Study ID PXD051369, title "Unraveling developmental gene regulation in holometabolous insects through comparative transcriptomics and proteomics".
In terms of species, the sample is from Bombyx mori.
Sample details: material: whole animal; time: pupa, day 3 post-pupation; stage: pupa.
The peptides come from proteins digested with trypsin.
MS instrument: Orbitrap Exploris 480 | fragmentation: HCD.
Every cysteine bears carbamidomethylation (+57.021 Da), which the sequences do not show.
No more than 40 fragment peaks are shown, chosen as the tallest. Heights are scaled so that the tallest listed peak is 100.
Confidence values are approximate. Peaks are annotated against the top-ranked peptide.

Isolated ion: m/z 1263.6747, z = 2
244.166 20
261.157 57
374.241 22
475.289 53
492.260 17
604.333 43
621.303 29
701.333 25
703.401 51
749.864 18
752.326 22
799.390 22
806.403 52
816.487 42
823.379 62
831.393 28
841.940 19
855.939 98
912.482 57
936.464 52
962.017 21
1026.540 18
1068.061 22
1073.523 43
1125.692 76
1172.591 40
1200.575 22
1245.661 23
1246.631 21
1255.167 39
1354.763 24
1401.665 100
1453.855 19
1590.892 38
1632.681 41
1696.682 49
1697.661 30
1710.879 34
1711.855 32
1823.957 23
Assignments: [(261.157, "y2 +NK"), (374.241, "y3 +L"), (475.289, "y4 +T"), (604.333, "y5 +E"), (703.401, "y6 +V"), (816.487, "y7 +I"), (1125.692, "y10 +PLV"), (1354.763, "y12 +ND"), (1590.892, "y14 +HV"), (492.260, "b5"), (621.303, "b6 +E"), (823.379, "b8 +MA"), (936.464, "b9 +L"), (1073.523, "b10 +H"), (1172.591, "b11 +V"), (1401.665, "b13 +ND"), (701.333, "b13(2+)"), (749.864, "b14(2+) +P"), (806.403, "b15(2+) +L"), (1710.879, "b16 +V"), (855.939, "b16(2+)"), (1823.957, "b17 +I"), (912.482, "b17(2+)"), (962.017, "b18(2+) +V"), (1026.540, "b19(2+) +E"), (1068.061, "b20-18(2+)"), (1255.167, "p-17(2+)")]
Best match: IPSGHEMALHVNDPLVIVETLNK
Est. probability: 99%
Precursor error: +1.4 ppm; Share of listed intensity explained: 77%; Bond coverage: 15 of 22; Source protein: Argininosuccinate synthase (A0A8R1WIF6); Location: 236-258; Species: Bombyx mori; Measured neutral mass: 2525.335 Da; Residues the ladder does not order: I1-H5, M7-A8, N12-D13, N22-K23